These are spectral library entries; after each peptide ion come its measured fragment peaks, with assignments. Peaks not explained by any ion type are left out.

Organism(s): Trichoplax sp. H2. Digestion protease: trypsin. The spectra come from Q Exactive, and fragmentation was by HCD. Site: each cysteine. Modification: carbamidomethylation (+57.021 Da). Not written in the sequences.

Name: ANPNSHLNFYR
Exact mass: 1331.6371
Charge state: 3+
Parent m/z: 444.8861
picco 70.07: 840 "immonium P"
picco 86.10: 1000 "immonium L/I"
picco 87.06: 46 "immonium N"
picco 110.07: 187 "immonium H"
picco 120.08: 119 "immonium F"
picco 136.08: 143 "immonium Y"
picco 158.09: 40 "a2"
picco 169.06: 310 "b2-NH3"
picco 175.12: 337 "y1"
picco 186.09: 212 "b2"
picco 338.18: 50 "y2"
picco 425.22: 104 "y6++"
picco 485.25: 48 "y3"
picco 525.76: 45 "y8++"
picco 599.29: 53 "y4"
Posterior probability: 99%

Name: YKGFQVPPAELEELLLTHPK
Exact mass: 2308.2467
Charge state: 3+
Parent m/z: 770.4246
picco 110.07: 155 "immonium H"
picco 120.08: 193 "immonium F"
picco 129.10: 1000 "y1-H2O"
picco 130.09: 32 "y1-NH3"
picco 136.08: 163 "immonium Y"
picco 147.11: 47 "y1"
picco 226.15: 29 "y2-H2O"
picco 244.16: 236 "y2"
picco 333.15: 98 "internal-GFQ"
picco 375.20: 26 "internal-FQV"
picco 381.22: 79 "y3"
picco 395.19: 80 "internal-PPAE"
picco 432.22: 48 "internal-GFQV"
picco 482.27: 104 "y4"
picco 508.27: 39 "internal-PPAEL"
picco 559.28: 43 "b10++"
picco 595.35: 163 "y5"
picco 637.31: 30 "internal-PPAELE"
picco 708.44: 164 "y6"
picco 723.38: 150 "b6"
picco 793.94: 208 "y14++"
picco 821.51: 78 "y7"
picco 950.55: 33 "y8"
picco 1079.60: 38 "y9"
picco 1117.55: 39 "b10"
picco 1586.84: 27 "y14"
Posterior probability: 99%

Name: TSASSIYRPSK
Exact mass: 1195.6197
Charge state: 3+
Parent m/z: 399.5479
picco 60.05: 79 "immonium S"
picco 70.07: 104 "immonium P"
picco 74.06: 458 "y1++"
picco 84.08: 164 "immonium K-NH3"
picco 86.10: 1000 "immonium L/I"
picco 101.11: 14 "immonium K"
picco 129.10: 200 "y1-H2O"
picco 130.09: 42 "y1-NH3"
picco 131.08: 144 "internal-SA-CO"
picco 136.08: 198 "immonium Y"
picco 147.11: 80 "y1"
picco 159.08: 127 "internal-SA"
picco 161.09: 169 "a2"
picco 171.08: 57 "b2-H2O"
picco 189.09: 57 "b2"
picco 242.11: 46 "b3-H2O"
picco 313.19: 26 "y3-H2O"
picco 331.20: 23 "y3"
picco 382.23: 15 "y6++"
picco 425.74: 18 "y7++"
picco 469.26: 20 "y8++"
picco 487.30: 16 "y4"
picco 650.36: 21 "y5"
Posterior probability: 99%